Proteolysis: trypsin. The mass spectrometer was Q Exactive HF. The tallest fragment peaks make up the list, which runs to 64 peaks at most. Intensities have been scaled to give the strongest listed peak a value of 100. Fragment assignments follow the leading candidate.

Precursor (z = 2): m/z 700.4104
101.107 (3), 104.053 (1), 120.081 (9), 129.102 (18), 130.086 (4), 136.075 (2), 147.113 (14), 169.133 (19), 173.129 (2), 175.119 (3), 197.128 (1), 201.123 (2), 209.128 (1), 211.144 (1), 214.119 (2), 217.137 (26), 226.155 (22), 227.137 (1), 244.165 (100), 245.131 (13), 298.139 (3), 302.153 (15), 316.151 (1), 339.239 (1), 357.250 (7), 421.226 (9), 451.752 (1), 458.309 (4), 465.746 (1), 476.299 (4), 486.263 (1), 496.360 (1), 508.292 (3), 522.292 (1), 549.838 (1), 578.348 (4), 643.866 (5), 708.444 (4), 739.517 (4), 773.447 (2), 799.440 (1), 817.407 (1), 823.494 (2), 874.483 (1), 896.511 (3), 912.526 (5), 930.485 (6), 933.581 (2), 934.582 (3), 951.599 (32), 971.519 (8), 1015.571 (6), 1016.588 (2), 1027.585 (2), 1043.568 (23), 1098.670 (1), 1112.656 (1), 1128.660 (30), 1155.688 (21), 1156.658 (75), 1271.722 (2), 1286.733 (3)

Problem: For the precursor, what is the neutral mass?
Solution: It comes to 1398.806 Da, via (m/z − 1.00728) × 2.

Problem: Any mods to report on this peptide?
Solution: The answer is no.

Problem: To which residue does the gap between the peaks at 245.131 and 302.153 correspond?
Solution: Subtraction gives 57.022, which matches the residue mass of glycine (G) (57.021).

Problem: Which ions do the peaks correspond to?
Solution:
y2	244.165
b10	1156.658
y8	951.599
a10	1128.660
a2	217.137
b9	1043.568
y2-H2O	226.155
y10	1155.688
y1-H2O	129.102
b3	302.153
y1	147.113
b2	245.131
Imm-F	120.081
y3	357.250
a9	1015.571
b8	930.485
y11^2	643.866
internal PDRLLL	708.444
y6	739.517
y8^2	476.299
y10^2	578.348
y1-NH3	130.086
Imm-K	101.107
y11	1286.733
y8-H2O	933.581
internal LP	211.144
Imm-M	104.053
b7	817.407
y9^2	549.838
b8^2	465.746
b9^2	522.292
internal RLLL	496.360
y9	1098.670
y2-NH3	227.137
y3-H2O	339.239

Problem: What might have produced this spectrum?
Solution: LMGFPDRLLLPK
Assignment confidence: 99%

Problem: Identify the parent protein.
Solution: Uncharacterized protein (100118565, A0A7M6UW47), residues 596 to 607.